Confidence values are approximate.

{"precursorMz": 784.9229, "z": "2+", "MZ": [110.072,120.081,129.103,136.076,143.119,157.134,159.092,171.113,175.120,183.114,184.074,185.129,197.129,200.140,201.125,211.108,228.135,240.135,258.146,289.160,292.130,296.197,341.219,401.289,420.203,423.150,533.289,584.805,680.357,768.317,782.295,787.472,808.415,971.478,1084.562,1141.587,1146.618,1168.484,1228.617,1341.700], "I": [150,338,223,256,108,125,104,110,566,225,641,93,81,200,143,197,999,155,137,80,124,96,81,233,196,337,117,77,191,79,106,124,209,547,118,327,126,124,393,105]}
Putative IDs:
1) LNLSGIYQFIMNR (confidence 90%)
Chemical formula: C71H113N19O19S
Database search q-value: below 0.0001
Organism: Neurospora crassa
Annotation:
120.081 → F immonium
136.076 → Y immonium
143.119 → GI-CO internal
171.113 → GI internal
175.120 → y1+
183.114 → LS-H2O internal
200.140 → a2+
201.125 → LS internal
211.108 → b2-NH3+
228.135 → b2+
240.135 → LSG-H2O internal
258.146 → LSG internal
289.160 → y2+
292.130 → YQ internal
341.219 → b3+
420.203 → y3+
533.289 → y4+
680.357 → y5+
808.415 → y6+
971.478 → y7+
1084.562 → y8+
1141.587 → y9+
1228.617 → y10+
1341.700 → y11+

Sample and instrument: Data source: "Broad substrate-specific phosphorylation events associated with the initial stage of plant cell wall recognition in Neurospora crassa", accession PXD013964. Organism of origin: Neurospora crassa. Protease used: trypsin. The measurements were made on Q Exactive.